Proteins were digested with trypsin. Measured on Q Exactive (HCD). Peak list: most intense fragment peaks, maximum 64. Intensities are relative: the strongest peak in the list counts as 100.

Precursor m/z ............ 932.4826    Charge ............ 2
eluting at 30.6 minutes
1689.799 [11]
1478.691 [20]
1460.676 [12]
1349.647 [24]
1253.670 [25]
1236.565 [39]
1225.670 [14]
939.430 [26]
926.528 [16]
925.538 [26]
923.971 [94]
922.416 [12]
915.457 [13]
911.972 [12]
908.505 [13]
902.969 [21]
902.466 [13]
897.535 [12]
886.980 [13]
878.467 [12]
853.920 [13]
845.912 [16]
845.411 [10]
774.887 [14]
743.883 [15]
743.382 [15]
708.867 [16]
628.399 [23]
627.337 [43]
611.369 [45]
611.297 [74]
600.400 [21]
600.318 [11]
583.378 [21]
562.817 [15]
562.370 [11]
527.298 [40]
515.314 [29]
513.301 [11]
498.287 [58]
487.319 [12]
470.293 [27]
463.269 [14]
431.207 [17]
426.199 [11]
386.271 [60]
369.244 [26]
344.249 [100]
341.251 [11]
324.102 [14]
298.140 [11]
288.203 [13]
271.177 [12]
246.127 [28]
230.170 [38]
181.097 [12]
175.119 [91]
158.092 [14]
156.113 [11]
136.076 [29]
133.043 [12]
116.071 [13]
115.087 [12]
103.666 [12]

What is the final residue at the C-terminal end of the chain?
Arginine (R)

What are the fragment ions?
175.119 = y1; 288.203 = y2; 611.297 = y4; 939.430 = y7; 1236.565 = y10; 1349.647 = y11; 1478.691 = y12; 386.271 = b1; 515.314 = b2; 628.399 = b3; 925.538 = b6; 463.269 = b6^2+; 527.298 = b7^2+; 562.817 = b8^2+; 1253.670 = b9; 627.337 = b9^2+; 708.867 = b10^2+; 158.092 = y1-17; 271.177 = y2-17; 431.207 = y3-17; 922.416 = y7-17; 1460.676 = y12-18; 498.287 = b2-17; 611.369 = b3-17; 908.505 = b6-17; 487.319 = a2; 600.400 = a3; 897.535 = a6; 1225.670 = a9; 923.971 = prec-17^2+; 298.140 = internal PAE; 324.102 = internal YC[+57.0215]; 426.199 = internal PAEQ; 133.043 = Imm-C(cam); 136.076 = Imm-Y; 230.170 = intact tag

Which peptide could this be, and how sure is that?
[+229.1629]-RELPAEQAEYC[+57.0215]IR
Probability: 99%
Other possibilities: none

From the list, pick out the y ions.
y1, y2, y4, y7, y10, y11 and y12.

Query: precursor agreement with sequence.
The mass error is -0.3 ppm, as the calculated m/z is 932.4829.

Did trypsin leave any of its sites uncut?
No cut occurred after R1, so the count is 1.